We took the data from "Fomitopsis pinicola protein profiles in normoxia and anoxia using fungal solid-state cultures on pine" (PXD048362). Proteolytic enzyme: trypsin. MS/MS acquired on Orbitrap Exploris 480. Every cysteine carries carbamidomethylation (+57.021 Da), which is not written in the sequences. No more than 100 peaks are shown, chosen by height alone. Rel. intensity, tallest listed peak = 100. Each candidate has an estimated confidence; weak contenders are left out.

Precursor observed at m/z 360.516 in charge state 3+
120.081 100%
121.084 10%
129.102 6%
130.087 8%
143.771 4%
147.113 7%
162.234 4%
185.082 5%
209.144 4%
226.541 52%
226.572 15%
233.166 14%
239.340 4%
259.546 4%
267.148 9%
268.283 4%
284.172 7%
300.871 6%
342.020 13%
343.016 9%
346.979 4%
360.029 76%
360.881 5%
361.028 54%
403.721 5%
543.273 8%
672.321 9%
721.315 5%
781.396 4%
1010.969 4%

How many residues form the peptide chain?
Residues: 8.

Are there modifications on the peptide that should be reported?
No.

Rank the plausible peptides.
FFLECVHK - 98%

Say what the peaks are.
147.113 [y(1) +K], 284.172 [y(2) +H], 543.273 [y(4) +CV], 672.321 [y(5) +E], 129.102 [y(1)-H2O], 130.087 [y(1)-NH3], 267.148 [a(2)], 120.081 [imm. F], 121.084 [imm. F M+1]

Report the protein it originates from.
Uroporphyrinogen decarboxylase (DAEQUDRAFT_753879, A0A165U5S7, Daedalea quercina), residues 356 to 363 (shared; other genes: 1).

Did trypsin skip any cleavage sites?
Count: 0.